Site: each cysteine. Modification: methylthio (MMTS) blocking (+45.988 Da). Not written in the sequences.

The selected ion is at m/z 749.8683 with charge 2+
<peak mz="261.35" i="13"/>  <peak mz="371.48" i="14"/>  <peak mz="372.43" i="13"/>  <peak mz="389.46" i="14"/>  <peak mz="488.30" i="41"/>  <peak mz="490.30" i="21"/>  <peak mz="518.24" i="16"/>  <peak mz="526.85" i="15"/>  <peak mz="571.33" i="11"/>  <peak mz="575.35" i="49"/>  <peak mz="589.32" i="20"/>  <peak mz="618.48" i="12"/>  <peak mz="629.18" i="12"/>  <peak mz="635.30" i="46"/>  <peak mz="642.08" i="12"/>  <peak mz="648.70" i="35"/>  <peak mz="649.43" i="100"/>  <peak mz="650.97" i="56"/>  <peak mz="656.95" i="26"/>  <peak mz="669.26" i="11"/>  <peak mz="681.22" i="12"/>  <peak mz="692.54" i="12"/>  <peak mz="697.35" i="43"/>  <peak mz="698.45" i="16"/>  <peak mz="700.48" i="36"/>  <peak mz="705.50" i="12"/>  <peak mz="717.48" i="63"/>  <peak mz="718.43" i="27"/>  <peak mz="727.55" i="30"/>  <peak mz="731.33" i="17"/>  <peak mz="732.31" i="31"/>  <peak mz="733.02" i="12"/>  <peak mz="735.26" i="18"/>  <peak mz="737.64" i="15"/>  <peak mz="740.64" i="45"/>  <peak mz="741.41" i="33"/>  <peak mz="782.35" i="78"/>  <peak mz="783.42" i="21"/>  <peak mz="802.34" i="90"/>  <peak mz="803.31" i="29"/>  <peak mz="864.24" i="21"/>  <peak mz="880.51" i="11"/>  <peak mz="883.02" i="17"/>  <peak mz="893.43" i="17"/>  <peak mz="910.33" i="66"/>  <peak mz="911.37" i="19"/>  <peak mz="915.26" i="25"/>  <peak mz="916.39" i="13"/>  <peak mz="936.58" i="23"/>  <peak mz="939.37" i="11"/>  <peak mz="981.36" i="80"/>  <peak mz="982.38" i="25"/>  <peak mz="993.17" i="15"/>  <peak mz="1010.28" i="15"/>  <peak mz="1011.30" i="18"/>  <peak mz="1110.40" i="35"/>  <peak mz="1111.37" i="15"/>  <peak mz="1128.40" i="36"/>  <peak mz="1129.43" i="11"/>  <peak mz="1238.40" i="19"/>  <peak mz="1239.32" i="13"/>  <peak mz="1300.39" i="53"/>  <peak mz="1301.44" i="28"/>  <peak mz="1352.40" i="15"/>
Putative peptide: VVGDFAQFM[Oxidation]VQNK
Confidence in the match: confident, 99%
Calculated monoisotopic mass: 1497.7286 Da; Mass error: -4.4 ppm; Backbone bonds with an ion: 11 of 12; Neutral mass: 1497.722 Da; Residues the ladder does not order: G3-D4
Interpreted peaks:
981.36	y8
782.35	y6
910.33	y7
717.48	b7
650.97	y11++
1300.39	y11
635.30	y5
740.64	p-H2O++
488.30	y4
700.48	y12++
1128.40	y9
1110.40	b10
1301.44	y11 13C
718.43	b7 13C
982.38	y8 13C
490.30	a5
783.42	y6 13C
864.24	b8
589.32	b6
911.37	y7 13C
1238.40	b11
1011.30	b9
518.24	b5
1111.37	b10 13C
1352.40	b12
1239.32	b11 13C
1129.43	y9 13C
571.33	b6-H2O

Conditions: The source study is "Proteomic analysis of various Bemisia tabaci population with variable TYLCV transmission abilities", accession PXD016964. The biological material was derived from Bemisia tabaci. Experimental condition: material: whole adult insects; medium: cotton seedlings. Proteolytic enzyme: trypsin. The instrument was LTQ Orbitrap Velos. Low-resolution MS/MS; allow 0.5 m/z on fragment masses.